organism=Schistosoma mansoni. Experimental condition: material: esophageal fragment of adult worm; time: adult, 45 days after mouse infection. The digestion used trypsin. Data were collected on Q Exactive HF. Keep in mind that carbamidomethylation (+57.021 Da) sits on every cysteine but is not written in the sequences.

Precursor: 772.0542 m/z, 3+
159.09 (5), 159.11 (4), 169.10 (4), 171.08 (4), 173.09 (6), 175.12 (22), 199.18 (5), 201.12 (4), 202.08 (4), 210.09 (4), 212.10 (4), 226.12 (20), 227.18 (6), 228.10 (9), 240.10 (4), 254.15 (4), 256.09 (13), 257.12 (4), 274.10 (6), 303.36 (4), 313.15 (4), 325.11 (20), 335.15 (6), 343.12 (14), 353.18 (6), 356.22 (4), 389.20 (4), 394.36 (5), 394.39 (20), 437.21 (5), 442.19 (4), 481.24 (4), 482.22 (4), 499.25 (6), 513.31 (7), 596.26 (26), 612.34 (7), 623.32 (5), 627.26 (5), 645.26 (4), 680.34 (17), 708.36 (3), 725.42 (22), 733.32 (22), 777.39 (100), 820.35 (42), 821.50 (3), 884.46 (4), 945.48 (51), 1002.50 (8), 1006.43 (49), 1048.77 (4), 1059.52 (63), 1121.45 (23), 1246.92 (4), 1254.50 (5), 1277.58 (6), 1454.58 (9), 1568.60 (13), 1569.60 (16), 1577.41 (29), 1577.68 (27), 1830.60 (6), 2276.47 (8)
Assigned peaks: 175.12 (y1); 199.18 (a2); 212.10 (internal-GGP); 226.12 (internal-GPA); 227.18 (b2); 313.15 (internal-PQS); 356.22 (b3); 389.20 (y7^2+); 437.21 (y3); 499.25 (internal-LEQQ); 612.34 (b5); 623.32 (y5); 680.34 (y6); 725.42 (b6); 777.39 (y7); 945.48 (y9); 1002.50 (y10); 1059.52 (y11); 1277.58 (y13)
Putative peptide: ILEQQLPQSSMGGPAPGSVFDR 0.99
Modified residues: none | Intensity explained: 43% | Protein match: PDZ domain-containing protein (G4V895) | Species: Schistosoma mansoni | Neutral mass: 2313.141 Da | Residues the ladder does not order: P7-S9, S10-M11, P14-A15, S18-V19, F20-D21
Looks chimeric with: DGTSVTAIDSNMDWSHNFCR (3+, m/z 771.66): 274.10 (b3); 335.15 (y2); 482.22 (y3); 596.26 (y4); 733.32 (y5); 820.35 (y6); 1006.43 (y7); 1568.60 (y12)